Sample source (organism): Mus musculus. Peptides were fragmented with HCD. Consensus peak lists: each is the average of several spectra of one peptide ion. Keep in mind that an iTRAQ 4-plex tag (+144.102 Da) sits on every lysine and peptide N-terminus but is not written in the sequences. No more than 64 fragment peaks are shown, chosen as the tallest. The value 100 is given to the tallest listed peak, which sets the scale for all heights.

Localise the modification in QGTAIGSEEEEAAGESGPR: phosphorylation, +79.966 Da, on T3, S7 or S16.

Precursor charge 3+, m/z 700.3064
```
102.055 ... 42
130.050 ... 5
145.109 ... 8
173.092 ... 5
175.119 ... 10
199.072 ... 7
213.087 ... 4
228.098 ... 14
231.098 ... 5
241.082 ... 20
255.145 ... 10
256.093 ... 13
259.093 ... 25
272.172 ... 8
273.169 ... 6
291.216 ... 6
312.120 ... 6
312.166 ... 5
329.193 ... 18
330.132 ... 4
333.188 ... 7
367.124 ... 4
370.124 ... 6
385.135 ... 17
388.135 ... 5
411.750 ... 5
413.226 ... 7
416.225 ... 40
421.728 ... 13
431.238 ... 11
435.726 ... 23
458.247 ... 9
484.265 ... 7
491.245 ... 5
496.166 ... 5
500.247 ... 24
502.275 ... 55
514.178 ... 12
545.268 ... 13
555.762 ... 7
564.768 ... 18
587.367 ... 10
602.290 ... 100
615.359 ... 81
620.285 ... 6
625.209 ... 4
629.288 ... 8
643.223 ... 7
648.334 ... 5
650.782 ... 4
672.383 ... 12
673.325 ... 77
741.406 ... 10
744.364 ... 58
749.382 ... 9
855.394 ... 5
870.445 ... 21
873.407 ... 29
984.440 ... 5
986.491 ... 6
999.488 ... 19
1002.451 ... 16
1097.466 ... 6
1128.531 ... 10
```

Putting the modification on S7 matches b4 at 502.275, b5 at 615.359 and b6 at 672.383; putting it on T3 does not. Fits S7, not S16: y6 at 602.290, y7 at 673.325 and y8 at 744.364. The modification is placed on S7, which gives QGTAIGS[Phospho]EEEEAAGESGPR.

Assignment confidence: 0.99
Peak assignments:
y1 +R: 175.119
y2 +P: 272.172
y3 +G: 329.193
y4 +S: 416.225
y5 +E: 545.268
y6 +G: 602.290
y7 +A: 673.325
y8 +A: 744.364
y9 +E: 873.407
y10 +E: 1002.451
b1 +Q: 273.169
b3 +GT: 431.238
b4 +A: 502.275
b5 +I: 615.359
b6 +G: 672.383
b9 +S[Phospho]EE: 1097.466
y2-NH3: 255.145
y3-NH3: 312.166
y9-H2O: 855.394
y10-H2O: 984.440
b3-H2O: 413.226
b4-H2O: 484.265
b7-H3PO4: 741.406
b8-H3PO4: 870.445
b9-H3PO4: 999.488
b10-H3PO4: 1128.531
a5: 587.367
internal-TA: 173.092
internal-EE-CO: 231.098
internal-EE-H2O: 241.082
internal-EE: 259.093
internal-EEA-H2O: 312.120
internal-EEA: 330.132
internal-EEE-H2O: 370.124
internal-EEE: 388.135
imm(E): 102.055
intact tag: 145.109